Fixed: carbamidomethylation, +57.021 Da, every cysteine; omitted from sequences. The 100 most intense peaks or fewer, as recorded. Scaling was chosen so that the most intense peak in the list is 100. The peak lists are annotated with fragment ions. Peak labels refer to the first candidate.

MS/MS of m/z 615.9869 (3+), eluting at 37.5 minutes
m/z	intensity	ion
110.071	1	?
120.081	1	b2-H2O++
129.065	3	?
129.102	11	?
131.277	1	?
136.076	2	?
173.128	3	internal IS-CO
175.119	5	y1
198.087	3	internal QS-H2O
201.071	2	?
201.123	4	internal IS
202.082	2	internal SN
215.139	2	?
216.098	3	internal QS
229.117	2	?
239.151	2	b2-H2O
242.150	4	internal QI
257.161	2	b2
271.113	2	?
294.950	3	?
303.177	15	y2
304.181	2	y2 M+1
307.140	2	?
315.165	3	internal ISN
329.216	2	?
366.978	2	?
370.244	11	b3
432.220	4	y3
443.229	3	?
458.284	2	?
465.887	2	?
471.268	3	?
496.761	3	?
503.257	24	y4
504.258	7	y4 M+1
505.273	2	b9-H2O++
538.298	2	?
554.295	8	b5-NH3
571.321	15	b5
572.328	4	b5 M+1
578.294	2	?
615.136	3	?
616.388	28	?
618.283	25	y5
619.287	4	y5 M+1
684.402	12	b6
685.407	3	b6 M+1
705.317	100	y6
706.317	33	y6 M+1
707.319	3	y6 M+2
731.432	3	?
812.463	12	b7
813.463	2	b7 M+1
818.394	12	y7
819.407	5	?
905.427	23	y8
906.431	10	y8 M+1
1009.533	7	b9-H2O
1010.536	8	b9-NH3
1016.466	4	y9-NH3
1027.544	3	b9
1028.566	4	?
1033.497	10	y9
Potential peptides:
* KQISNLQQSISDAEQR picked at isotope +1 (confidence 90%)
Mods: none | Intensity explained: 81% | Backbone bonds with an ion: 13 of 15 | Protein match: Keratin, type II cytoskeletal 1 (KRT1, P04264)

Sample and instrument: Sample: Homo sapiens. Enzymatic digestion was performed using trypsin. The data were collected using HCD fragmentation.